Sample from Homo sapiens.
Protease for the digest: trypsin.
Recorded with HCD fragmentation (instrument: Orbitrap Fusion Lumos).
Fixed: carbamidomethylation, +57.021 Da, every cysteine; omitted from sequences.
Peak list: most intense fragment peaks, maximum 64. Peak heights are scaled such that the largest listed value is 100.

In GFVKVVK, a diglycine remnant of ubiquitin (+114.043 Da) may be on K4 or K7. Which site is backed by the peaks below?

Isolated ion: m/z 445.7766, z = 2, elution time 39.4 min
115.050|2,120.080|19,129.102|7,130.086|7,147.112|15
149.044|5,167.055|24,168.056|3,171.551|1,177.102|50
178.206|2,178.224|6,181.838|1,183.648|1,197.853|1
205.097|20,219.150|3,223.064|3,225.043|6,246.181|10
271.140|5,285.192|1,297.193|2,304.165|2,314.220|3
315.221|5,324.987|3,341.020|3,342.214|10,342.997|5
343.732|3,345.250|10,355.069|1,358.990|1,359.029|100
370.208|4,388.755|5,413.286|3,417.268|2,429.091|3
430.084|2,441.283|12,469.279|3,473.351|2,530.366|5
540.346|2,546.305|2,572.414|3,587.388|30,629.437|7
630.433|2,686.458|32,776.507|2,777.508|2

Take y1 at 147.112, y2 at 246.181 and y3 at 345.250: this evidence fits K4 and not K7. It sits on K4: GFVK[+114.0429]VVK.

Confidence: 99%
Identified fragments: 177.102 a2, 686.458 y5, 587.388 y4, 205.097 b2, 120.080 imm. F, 147.112 y1, 441.283 VK[+114.0429]V internal, 246.181 y2, 342.214 VK[+114.0429] internal, 345.250 y3, 129.102 y1-H2O, 130.086 y1-NH3, 343.732 y5(2+), 314.220 VK[+114.0429]-CO internal, 417.268 y6(2+), 546.305 b4, 304.165 b3